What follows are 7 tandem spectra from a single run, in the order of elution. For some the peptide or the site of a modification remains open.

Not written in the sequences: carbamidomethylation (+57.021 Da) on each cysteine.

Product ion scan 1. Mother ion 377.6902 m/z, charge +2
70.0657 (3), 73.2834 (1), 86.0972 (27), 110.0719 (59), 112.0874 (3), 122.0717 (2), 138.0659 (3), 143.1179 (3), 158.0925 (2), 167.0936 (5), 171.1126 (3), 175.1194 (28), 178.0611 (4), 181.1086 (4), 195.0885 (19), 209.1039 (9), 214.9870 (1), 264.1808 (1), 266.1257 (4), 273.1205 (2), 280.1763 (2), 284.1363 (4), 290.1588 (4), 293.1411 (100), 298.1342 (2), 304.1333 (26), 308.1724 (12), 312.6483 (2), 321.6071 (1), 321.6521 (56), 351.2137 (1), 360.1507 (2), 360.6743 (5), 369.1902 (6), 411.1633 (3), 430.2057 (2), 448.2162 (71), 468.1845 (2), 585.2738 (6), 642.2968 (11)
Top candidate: no peptide assigned

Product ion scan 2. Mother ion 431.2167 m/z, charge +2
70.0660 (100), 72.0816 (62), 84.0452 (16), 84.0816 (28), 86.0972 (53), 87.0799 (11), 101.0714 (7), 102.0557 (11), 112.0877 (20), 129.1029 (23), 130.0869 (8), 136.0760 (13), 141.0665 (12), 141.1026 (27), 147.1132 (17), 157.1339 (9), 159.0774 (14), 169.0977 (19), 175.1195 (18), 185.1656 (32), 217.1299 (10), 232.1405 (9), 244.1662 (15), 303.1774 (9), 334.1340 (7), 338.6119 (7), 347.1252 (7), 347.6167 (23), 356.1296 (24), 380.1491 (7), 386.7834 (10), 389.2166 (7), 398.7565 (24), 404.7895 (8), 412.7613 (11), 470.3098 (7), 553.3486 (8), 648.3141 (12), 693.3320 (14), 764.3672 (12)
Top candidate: PANFEQR
Chance of being right: 65%
Peaks accounted for:
70.0660 (100) [immonium P], 72.0816 (62) [?], 84.0452 (16) [immonium E-H2O], 84.0816 (28) [?], 86.0972 (53) [?], 87.0799 (11) [?], 101.0714 (7) [immonium Q], 102.0557 (11) [immonium E], 112.0877 (20) [immonium R-NH3], 129.1029 (23) [?], 130.0869 (8) [?], 136.0760 (13) [?], 141.0665 (12) [?], 141.1026 (27) [a_2], 147.1132 (17) [?], 157.1339 (9) [?], 159.0774 (14) [?], 169.0977 (19) [b_2], 175.1195 (18) [y_1], 185.1656 (32) [?], 217.1299 (10) [?], 232.1405 (9) [?], 244.1662 (15) [?], 303.1774 (9) [y_2], 334.1340 (7) [?], 338.6119 (7) [?], 347.1252 (7) [?], 347.6167 (23) [?], 356.1296 (24) [?], 380.1491 (7) [?], 386.7834 (10) [?], 389.2166 (7) [?], 398.7565 (24) [?], 404.7895 (8) [?], 412.7613 (11) [?], 470.3098 (7) [?], 553.3486 (8) [?], 648.3141 (12) [?], 693.3320 (14) [y_5], 764.3672 (12) [y_6]

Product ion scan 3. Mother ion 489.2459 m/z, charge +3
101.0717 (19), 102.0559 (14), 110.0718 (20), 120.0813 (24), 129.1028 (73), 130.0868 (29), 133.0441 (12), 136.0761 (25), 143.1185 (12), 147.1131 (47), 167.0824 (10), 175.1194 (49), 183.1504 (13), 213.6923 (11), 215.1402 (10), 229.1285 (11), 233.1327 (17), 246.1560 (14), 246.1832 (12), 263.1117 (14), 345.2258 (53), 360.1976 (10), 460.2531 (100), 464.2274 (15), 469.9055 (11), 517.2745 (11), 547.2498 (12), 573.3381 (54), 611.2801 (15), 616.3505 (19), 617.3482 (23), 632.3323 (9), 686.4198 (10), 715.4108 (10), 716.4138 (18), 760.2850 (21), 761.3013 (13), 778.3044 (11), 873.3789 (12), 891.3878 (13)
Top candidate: KVEAQLQELQVK and an iron(III) ion in place of three protons (+52.911 Da), position not fixed by the fragments
Chance of being right: 40%
Peaks accounted for:
101.0717 (19) [immonium Q], 102.0559 (14) [immonium E], 110.0718 (20) [?], 120.0813 (24) [?], 129.1028 (73) [y_1-H2O], 130.0868 (29) [y_1-NH3], 133.0441 (12) [?], 136.0761 (25) [?], 143.1185 (12) [?], 147.1131 (47) [y_1], 167.0824 (10) [?], 175.1194 (49) [?], 183.1504 (13) [?], 213.6923 (11) [?], 215.1402 (10) [?], 229.1285 (11) [?], 233.1327 (17) [?], 246.1560 (14) [?], 246.1832 (12) [y_2], 263.1117 (14) [?], 345.2258 (53) [?], 360.1976 (10) [?], 460.2531 (100) [?], 464.2274 (15) [?], 469.9055 (11) [?], 517.2745 (11) [?], 547.2498 (12) [?], 573.3381 (54) [?], 611.2801 (15) [y_10-NH3++], 616.3505 (19) [?], 617.3482 (23) [?], 632.3323 (9) [?], 686.4198 (10) [?], 715.4108 (10) [?], 716.4138 (18) [?], 760.2850 (21) [?], 761.3013 (13) [?], 778.3044 (11) [?], 873.3789 (12) [?], 891.3878 (13) [?]

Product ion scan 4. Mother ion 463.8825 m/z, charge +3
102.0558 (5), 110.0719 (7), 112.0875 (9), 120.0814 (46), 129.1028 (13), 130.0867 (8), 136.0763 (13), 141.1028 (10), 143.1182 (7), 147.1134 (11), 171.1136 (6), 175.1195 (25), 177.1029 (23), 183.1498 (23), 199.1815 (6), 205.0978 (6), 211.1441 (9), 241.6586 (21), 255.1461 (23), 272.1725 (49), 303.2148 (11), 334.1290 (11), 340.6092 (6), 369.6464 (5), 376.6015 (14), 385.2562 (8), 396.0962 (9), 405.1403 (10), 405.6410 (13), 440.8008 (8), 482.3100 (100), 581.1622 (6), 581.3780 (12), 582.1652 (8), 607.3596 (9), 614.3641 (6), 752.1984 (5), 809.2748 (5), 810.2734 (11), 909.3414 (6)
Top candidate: IGGNEGIDVPIPR + an iron(III) ion in place of three protons (+52.911 Da) (site open)
Chance of being right: 90%
Organism: Homo sapiens
Peaks accounted for:
102.0558 (5) [?], 110.0719 (7) [?], 112.0875 (9) [immonium R-NH3], 120.0814 (46) [?], 129.1028 (13) [?], 130.0867 (8) [?], 136.0763 (13) [?], 141.1028 (10) [?], 143.1182 (7) [a_2], 147.1134 (11) [?], 171.1136 (6) [b_2], 175.1195 (25) [y_1], 177.1029 (23) [?], 183.1498 (23) [int(PI-CO)], 199.1815 (6) [?], 205.0978 (6) [?], 211.1441 (9) [int(PI)], 241.6586 (21) [y_4++], 255.1461 (23) [y_2-NH3], 272.1725 (49) [y_2], 303.2148 (11) [?], 334.1290 (11) [?], 340.6092 (6) [?], 369.6464 (5) [?], 376.6015 (14) [?], 385.2562 (8) [y_3], 396.0962 (9) [?], 405.1403 (10) [?], 405.6410 (13) [?], 440.8008 (8) [?], 482.3100 (100) [y_4], 581.1622 (6) [?], 581.3780 (12) [y_5], 582.1652 (8) [?], 607.3596 (9) [?], 614.3641 (6) [?], 752.1984 (5) [?], 809.2748 (5) [?], 810.2734 (11) [?], 909.3414 (6) [?]

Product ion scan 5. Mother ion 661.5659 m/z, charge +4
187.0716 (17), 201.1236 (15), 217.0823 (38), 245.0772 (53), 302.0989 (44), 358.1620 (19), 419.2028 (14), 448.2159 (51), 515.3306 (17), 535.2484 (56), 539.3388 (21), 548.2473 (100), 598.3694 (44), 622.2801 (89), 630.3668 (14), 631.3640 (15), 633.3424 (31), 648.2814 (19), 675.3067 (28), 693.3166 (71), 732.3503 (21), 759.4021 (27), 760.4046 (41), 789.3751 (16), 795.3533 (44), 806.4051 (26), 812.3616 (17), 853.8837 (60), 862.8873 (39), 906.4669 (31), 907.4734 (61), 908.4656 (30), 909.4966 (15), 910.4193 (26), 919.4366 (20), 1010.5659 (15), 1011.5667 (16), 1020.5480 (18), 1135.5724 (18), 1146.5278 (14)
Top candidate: DEIFQVHW[Trp->Kynurenin]SPHNETILASSGTDR
Chance of being right: 80%
Peaks accounted for:
187.0716 (17) [?], 201.1236 (15) [?], 217.0823 (38) [a_2], 245.0772 (53) [b_2], 302.0989 (44) [?], 358.1620 (19) [b_3], 419.2028 (14) [?], 448.2159 (51) [y_4], 515.3306 (17) [?], 535.2484 (56) [y_5], 539.3388 (21) [?], 548.2473 (100) [?], 598.3694 (44) [?], 622.2801 (89) [y_6], 630.3668 (14) [?], 631.3640 (15) [?], 633.3424 (31) [?], 648.2814 (19) [?], 675.3067 (28) [y_7-H2O], 693.3166 (71) [y_7], 732.3503 (21) [b_6], 759.4021 (27) [?], 760.4046 (41) [?], 789.3751 (16) [y_8-NH3], 795.3533 (44) [?], 806.4051 (26) [y_8], 812.3616 (17) [b_13++], 853.8837 (60) [b_14-H2O++], 862.8873 (39) [b_14++], 906.4669 (31) [?], 907.4734 (61) [?], 908.4656 (30) [?], 909.4966 (15) [?], 910.4193 (26) [b_15-H2O++], 919.4366 (20) [b_15++], 1010.5659 (15) [?], 1011.5667 (16) [?], 1020.5480 (18) [?], 1135.5724 (18) [?], 1146.5278 (14) [b_9]

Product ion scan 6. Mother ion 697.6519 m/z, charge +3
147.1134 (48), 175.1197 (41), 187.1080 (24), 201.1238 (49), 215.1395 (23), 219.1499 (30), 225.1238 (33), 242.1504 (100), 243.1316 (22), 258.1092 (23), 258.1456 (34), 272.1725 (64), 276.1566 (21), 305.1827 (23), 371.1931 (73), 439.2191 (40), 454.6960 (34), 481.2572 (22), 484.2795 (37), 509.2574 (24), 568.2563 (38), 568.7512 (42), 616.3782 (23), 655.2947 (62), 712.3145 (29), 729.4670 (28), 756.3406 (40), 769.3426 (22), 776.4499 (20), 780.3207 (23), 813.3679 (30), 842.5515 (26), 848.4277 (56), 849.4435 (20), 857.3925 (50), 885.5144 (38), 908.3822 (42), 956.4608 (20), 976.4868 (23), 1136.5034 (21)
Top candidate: IQEIIEQLDVTTSEYEK, carrying an iron(III) ion in place of three protons (+52.911 Da) at an undetermined site
Chance of being right: 90%
Organism: Homo sapiens
Peaks accounted for:
147.1134 (48) [y_1], 175.1197 (41) [?], 187.1080 (24) [?], 201.1238 (49) [int(VT)], 215.1395 (23) [?], 219.1499 (30) [?], 225.1238 (33) [b_2-NH3], 242.1504 (100) [b_2], 243.1316 (22) [?], 258.1092 (23) [int(QE)], 258.1456 (34) [y_2-H2O], 272.1725 (64) [?], 276.1566 (21) [y_2], 305.1827 (23) [?], 371.1931 (73) [b_3], 439.2191 (40) [y_3], 454.6960 (34) [?], 481.2572 (22) [?], 484.2795 (37) [b_4], 509.2574 (24) [?], 568.2563 (38) [y_4], 568.7512 (42) [?], 616.3782 (23) [?], 655.2947 (62) [y_5], 712.3145 (29) [?], 729.4670 (28) [?], 756.3406 (40) [y_6], 769.3426 (22) [?], 776.4499 (20) [?], 780.3207 (23) [?], 813.3679 (30) [?], 842.5515 (26) [?], 848.4277 (56) [?], 849.4435 (20) [?], 857.3925 (50) [y_7], 885.5144 (38) [?], 908.3822 (42) [?], 956.4608 (20) [y_8], 976.4868 (23) [?], 1136.5034 (21) [?]

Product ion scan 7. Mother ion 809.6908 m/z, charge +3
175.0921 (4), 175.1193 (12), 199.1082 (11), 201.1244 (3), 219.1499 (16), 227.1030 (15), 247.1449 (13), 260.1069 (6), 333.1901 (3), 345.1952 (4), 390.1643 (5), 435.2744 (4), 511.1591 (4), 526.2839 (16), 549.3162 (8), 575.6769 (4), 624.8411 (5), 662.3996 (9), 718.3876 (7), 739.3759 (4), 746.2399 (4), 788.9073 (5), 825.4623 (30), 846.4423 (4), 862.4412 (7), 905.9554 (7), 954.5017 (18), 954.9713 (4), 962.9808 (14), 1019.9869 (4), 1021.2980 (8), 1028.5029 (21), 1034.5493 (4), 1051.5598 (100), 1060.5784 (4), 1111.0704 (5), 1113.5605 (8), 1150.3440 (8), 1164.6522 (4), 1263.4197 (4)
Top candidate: VFIMDSCDELIPEYLNFIR, carrying an iron(III) ion in place of three protons (+52.911 Da) at an undetermined site
Chance of being right: 90%
Organism: Homo sapiens
Peaks accounted for:
175.0921 (4) [?], 175.1193 (12) [y_1], 199.1082 (11) [int(PE-CO)], 201.1244 (3) [?], 219.1499 (16) [a_2], 227.1030 (15) [int(PE)], 247.1449 (13) [b_2], 260.1069 (6) [?], 333.1901 (3) [?], 345.1952 (4) [?], 390.1643 (5) [int(PEY)], 435.2744 (4) [y_3], 511.1591 (4) [?], 526.2839 (16) [y_8++], 549.3162 (8) [y_4], 575.6769 (4) [?], 624.8411 (5) [?], 662.3996 (9) [y_5], 718.3876 (7) [?], 739.3759 (4) [?], 746.2399 (4) [b_6], 788.9073 (5) [?], 825.4623 (30) [y_6], 846.4423 (4) [?], 862.4412 (7) [?], 905.9554 (7) [?], 954.5017 (18) [y_7], 954.9713 (4) [?], 962.9808 (14) [?], 1019.9869 (4) [?], 1021.2980 (8) [b_8], 1028.5029 (21) [?], 1034.5493 (4) [?], 1051.5598 (100) [y_8], 1060.5784 (4) [?], 1111.0704 (5) [?], 1113.5605 (8) [?], 1150.3440 (8) [b_9], 1164.6522 (4) [y_9], 1263.4197 (4) [b_10]

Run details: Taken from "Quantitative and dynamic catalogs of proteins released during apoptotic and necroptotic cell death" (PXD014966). The sample material stems from Homo sapiens. Experimental condition: time: 3 h; method: label-free. The peptides result from digestion with trypsin. The fragments were produced by HCD.